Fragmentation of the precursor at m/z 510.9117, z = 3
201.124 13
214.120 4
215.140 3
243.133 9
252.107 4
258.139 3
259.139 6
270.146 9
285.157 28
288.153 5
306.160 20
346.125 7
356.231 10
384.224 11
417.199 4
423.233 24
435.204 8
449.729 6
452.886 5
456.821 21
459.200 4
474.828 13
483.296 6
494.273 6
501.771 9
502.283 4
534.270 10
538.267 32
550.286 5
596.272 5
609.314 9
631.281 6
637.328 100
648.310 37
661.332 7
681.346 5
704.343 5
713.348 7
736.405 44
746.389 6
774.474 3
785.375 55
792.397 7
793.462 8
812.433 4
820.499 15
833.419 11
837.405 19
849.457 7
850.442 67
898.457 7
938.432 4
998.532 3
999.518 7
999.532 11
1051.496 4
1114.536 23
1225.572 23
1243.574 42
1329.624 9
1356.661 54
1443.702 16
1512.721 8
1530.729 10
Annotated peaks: 306.160 (y2), 435.204 (y3), 534.270 (y4), 648.310 (y5), 785.375 (y6), 898.457 (y7), 449.729 (y7(2+)), 999.518 (y8), 1114.536 (y9), 1243.574 (y10), 1356.661 (y11), 1443.702 (y12), 288.153 (b3), 417.199 (b4), 1225.572 (b11), 631.281 (y5-17), 713.348 (y12-18(2+)), 270.146 (b3-18), 1530.729 (prec), 346.125 (internal EDT)
Putative peptide: SSLEDTLHNVEMR, probability 99%
Chemical formula: C62H103N19O24S; Mass error: -0.7 ppm; Bonds covered: 11 of 12; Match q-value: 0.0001; Observed mass: 1529.713 Da; Residues the ladder does not order: M12-R13

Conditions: Species sampled: Oncorhynchus mykiss. Recorded for this sample: material: posterior intestinal mucosa; treatment: mock exposure (sterile tryptic soya broth); time: 3 days post exposure; extract: FASP tryptic digest. The digest was prepared with trypsin. Analysis was carried out on TripleTOF 5600.